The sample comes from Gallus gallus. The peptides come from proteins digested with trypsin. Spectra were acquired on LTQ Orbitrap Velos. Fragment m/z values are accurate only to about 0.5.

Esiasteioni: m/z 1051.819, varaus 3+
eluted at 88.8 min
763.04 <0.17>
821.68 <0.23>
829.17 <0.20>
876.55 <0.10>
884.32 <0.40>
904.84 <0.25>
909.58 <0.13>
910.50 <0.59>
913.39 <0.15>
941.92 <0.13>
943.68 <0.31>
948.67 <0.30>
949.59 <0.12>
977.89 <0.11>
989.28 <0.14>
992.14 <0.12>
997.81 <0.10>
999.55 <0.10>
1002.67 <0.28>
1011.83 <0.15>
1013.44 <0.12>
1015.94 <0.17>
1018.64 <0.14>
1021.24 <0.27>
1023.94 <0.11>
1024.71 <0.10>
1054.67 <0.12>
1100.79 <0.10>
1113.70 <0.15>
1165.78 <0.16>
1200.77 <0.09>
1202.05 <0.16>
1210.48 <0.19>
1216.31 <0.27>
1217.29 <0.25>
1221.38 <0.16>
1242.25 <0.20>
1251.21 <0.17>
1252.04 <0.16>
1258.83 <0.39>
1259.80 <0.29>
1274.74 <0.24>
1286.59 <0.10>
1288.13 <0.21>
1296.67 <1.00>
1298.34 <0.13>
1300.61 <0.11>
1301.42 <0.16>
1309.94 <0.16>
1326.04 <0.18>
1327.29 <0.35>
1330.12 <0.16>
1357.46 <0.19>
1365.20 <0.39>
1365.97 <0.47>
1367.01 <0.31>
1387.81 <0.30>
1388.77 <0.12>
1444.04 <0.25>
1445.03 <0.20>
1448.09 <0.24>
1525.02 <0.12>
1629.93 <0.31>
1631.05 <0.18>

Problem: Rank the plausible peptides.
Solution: YYVHC[Carbamidomethyl]TTEGYIHGENAGSC[Carbamidomethyl]FATVLYLK - confident

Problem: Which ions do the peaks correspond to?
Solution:
| m/z | ion |
|---|---|
| 1258.83 | y11 |
| 1444.04 | y13 |
| 1629.93 | y15 |
| 884.32 | y16²⁺ |
| 1216.31 | y22²⁺ |
| 910.50 | y24³⁺ |
| 1054.67 | b8 |
| 1274.74 | b10 |
| 1387.81 | b11 |
| 763.04 | b12²⁺ |
| 948.67 | b16²⁺ |
| 1100.79 | b19²⁺ |
| 1309.94 | b23²⁺ |
| 1448.09 | b25²⁺ |
| 1200.77 | b21-H2O²⁺ |
| 1251.21 | b22-H2O²⁺ |
| 1357.46 | b24-H2O²⁺ |
| 1259.80 | y11 iso1 |
| 1388.77 | b11 iso1 |
| 1445.03 | y13 iso1 |
| 1631.05 | y15 iso1 |